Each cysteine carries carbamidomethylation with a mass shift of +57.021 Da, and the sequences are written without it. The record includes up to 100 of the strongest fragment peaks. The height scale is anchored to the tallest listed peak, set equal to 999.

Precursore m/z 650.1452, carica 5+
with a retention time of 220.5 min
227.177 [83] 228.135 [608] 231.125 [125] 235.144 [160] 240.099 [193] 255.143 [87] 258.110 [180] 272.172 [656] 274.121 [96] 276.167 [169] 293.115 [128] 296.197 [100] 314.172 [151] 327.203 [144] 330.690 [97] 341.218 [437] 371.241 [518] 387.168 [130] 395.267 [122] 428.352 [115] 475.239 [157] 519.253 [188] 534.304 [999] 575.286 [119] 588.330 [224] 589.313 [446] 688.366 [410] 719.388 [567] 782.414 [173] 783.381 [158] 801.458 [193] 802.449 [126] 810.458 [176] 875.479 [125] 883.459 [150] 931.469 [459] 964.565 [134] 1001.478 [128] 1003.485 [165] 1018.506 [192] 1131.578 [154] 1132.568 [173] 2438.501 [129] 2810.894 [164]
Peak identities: 272.172 y2 +PR; 371.241 y3 +V; 534.304 y4 +Y; 719.388 y6 +GQ; 931.469 y8 +PD; 1018.506 y9 +S; 1131.578 y10 +L; 1003.485 y17 2+; 314.172 b3 +LAE; 688.366 b6 +QFV; 801.458 b7 +L; 255.143 y2-NH3; 1001.478 y9-NH3; 227.177 int. LL; 228.135 int. LN; 240.099 int. EQ-H2O; 258.110 int. EQ; 293.115 int. YE; 327.203 int. NLV; 341.218 int. LLN
Best candidate: LAEQFVLLNLVYETTDKHLSPDGQYVPR via the M+1 peak, fairly high
Mods: none
Formula: C148H229N37O45
Bonds covered: 11 of 27

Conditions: Biological source: Homo sapiens. The peptides come from proteins digested with trypsin. Dissociation method: HCD.